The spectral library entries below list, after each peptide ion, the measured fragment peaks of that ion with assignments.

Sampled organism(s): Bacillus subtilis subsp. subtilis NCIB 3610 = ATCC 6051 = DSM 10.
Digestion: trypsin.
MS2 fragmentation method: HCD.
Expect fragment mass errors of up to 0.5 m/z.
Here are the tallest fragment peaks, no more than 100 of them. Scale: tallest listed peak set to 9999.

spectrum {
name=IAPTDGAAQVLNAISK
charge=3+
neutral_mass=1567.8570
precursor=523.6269
ProductMz | RelativeIntensity | label
---: | ---: | ---:
1186.64 | 677 | y12+
991.41 | 927 | 
949.45 | 560 | 
943.38 | 904 | 
933.44 | 1290 | 
873.47 | 572 | y8+ iso1
872.39 | 1498 | y8+
856.47 | 633 | 
855.41 | 1473 | 
846.34 | 695 | 
825.25 | 1042 | b9+
785.36 | 597 | 
775.17 | 568 | 
745.39 | 2093 | y7+ iso1
744.34 | 6708 | y7+
740.20 | 1085 | 
728.88 | 603 | 
728.24 | 744 | 
713.96 | 627 | 
712.25 | 611 | 
697.22 | 803 | b8+
693.09 | 3669 | y14++
690.26 | 1153 | 
684.53 | 890 | 
672.13 | 2668 | 
646.33 | 1922 | y6+ iso1
645.36 | 9999 | y6+
642.15 | 835 | 
641.14 | 3134 | 
627.24 | 1056 | b7+ iso1
626.27 | 3488 | b7+
623.30 | 556 | 
608.14 | 632 | 
598.22 | 824 | 
564.89 | 612 | 
559.23 | 1080 | 
555.28 | 1612 | b6+
533.39 | 868 | y5+ iso1
532.29 | 5507 | y5+
530.19 | 1180 | 
519.63 | 814 | 
514.77 | 3686 | 
513.07 | 3603 | 
509.21 | 1186 | 
506.12 | 1218 | 
496.12 | 709 | 
495.19 | 1680 | 
491.73 | 665 | 
485.09 | 1100 | 
463.81 | 551 | 
455.22 | 721 | 
443.05 | 1023 | 
442.15 | 3374 | 
438.09 | 604 | 
437.06 | 557 | 
427.82 | 2815 | 
424.11 | 723 | 
422.90 | 557 | 
418.26 | 1583 | y4+
414.30 | 895 | 
413.32 | 628 | b9++
412.14 | 619 | 
410.16 | 940 | 
398.11 | 1407 | 
387.99 | 597 | 
386.18 | 552 | 
384.20 | 627 | 
375.15 | 947 | 
372.70 | 697 | y7++
371.03 | 1534 | 
367.10 | 612 | 
357.06 | 642 | 
353.07 | 672 | 
352.15 | 755 | 
349.35 | 926 | b8++
348.24 | 635 | 
347.26 | 1529 | y3+
341.18 | 520 | 
328.12 | 545 | 
327.19 | 773 | 
323.46 | 915 | 
321.20 | 944 | 
314.98 | 870 | 
314.09 | 2355 | 
313.17 | 875 | 
300.19 | 510 | 
299.20 | 2739 | 
297.27 | 525 | 
296.15 | 912 | 
284.12 | 566 | 
262.07 | 860 | 
258.11 | 650 | 
257.16 | 628 | 
254.12 | 681 | a3+
244.13 | 619 | 
234.21 | 3569 | y2+
228.07 | 1086 | 
217.08 | 694 | y2-NH3+
216.22 | 682 | 
201.12 | 607 | 
}
Estimated probability: 99%